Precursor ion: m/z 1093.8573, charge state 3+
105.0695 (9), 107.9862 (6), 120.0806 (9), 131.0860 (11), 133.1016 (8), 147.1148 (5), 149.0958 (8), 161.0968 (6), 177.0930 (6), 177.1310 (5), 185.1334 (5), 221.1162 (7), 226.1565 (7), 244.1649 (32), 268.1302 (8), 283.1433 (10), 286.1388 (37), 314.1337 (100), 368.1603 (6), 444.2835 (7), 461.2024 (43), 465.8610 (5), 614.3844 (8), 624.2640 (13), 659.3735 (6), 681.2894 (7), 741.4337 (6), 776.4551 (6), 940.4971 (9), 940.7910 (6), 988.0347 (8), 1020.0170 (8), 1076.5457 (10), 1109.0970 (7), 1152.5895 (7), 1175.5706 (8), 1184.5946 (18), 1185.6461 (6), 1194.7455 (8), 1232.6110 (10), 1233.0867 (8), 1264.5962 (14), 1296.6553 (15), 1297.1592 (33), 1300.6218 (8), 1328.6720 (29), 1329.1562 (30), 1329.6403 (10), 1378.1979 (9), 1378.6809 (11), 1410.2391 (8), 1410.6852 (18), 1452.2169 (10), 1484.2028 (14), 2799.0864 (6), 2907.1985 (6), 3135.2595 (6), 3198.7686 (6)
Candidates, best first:
* [Formyl]-EGVFYGAC[Carbamidomethyl]SELC[Carbamidomethyl]GTGHANM[Oxidation]PIKIEAVSLPK (40%)
Observed mass: 3278.550 Da
Marked peaks: {"immonium F": 120.0806, "y1": 147.1148, "y2-H2O": 226.1565, "y2": 244.1649, "a3": 286.1388, "b3": 314.1337, "internal-FYG": 368.1603, "y4": 444.2835, "b4": 461.2024, "y6": 614.3844, "b5": 624.2640, "b6": 681.2894, "y19^2+": 1020.0170, "y20^2+": 1076.5457, "y22^2+": 1184.5946, "y11": 1194.7455, "y23-CH4SO^2+": 1232.6110, "y23^2+": 1264.5962, "y25^2+": 1328.6720}

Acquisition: The specimen is from Saccharomyces cerevisiae. Sample conditions: material: mitochondria. The peptides result from digestion with trypsin. Instrument for these spectra: Orbitrap Exploris 480.